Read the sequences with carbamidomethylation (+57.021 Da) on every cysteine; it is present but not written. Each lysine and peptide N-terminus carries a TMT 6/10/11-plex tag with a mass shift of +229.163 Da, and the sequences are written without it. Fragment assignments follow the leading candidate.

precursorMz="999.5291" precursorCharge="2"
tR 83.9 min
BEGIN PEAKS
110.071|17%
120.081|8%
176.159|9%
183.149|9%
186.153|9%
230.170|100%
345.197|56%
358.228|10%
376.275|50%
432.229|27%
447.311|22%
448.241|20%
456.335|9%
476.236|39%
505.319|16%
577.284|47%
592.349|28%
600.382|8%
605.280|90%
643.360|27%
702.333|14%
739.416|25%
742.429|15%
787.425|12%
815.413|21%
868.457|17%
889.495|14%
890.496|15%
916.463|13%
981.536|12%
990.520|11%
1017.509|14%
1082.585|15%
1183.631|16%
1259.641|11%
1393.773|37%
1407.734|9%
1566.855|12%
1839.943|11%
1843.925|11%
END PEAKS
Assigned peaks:
mz,ion
376.275,y1
505.319,y2
592.349,y3
739.416,y4
868.457,y5
981.536,y6
1082.585,y7
1183.631,y8
1393.773,y10
345.197,b1
476.236,b2
605.280,b3
702.333,b4
815.413,b5
916.463,b6
1017.509,b7
1259.641,b9
448.241,a2
577.284,a3
787.425,a5
990.520,precursor-H2O++
120.081,immonium F
230.170,cleaved tag
Putative peptide: DMEPLTTLEFSEK, very high
PTMs: only the fixed ones | Calculated mass: 1997.0433 Da | Error: +0.2 ppm | Bonds covered: 12 of 12 | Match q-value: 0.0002

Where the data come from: Organisms in this study: Homo sapiens and Mus musculus. Enzyme used for proteolysis: trypsin. Fragmentation by HCD.